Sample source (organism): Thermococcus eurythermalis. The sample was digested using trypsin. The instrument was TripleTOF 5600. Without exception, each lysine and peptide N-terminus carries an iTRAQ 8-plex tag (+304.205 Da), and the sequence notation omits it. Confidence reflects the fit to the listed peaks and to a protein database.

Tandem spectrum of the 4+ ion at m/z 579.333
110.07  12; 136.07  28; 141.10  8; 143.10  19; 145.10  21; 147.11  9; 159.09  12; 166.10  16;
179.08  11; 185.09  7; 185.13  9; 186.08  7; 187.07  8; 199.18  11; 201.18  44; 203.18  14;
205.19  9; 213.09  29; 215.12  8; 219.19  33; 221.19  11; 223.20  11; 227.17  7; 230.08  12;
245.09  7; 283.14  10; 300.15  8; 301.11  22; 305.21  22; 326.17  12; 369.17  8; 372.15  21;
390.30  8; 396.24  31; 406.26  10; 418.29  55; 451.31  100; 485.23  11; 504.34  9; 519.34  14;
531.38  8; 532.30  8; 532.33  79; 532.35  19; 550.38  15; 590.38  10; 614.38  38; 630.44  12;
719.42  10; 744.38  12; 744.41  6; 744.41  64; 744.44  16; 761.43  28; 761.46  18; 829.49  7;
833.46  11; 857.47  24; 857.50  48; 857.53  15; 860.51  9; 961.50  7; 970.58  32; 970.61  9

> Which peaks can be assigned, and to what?
mz,ion
451.31,y1 +K
614.38,y2 +Y
860.51,y4 +VF
418.29,b1 +L
532.33,b2 +N
744.41,b4 +PD
857.50,b5 +L
970.58,b6 +I
390.30,a1
504.34,a2
185.09,int. PD-CO
185.13,int. IA
186.08,int. NA
187.07,int. AD
199.18,int. LI-CO
213.09,int. PD
227.17,int. LI
230.08,int. DN
300.15,int. IAD
301.11,int. ADN
326.17,int. PDL
372.15,int. ADNA
136.07,immonium Y
305.21,cleaved tag

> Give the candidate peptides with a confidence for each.
LNPDLIIADNAVFYK - 99%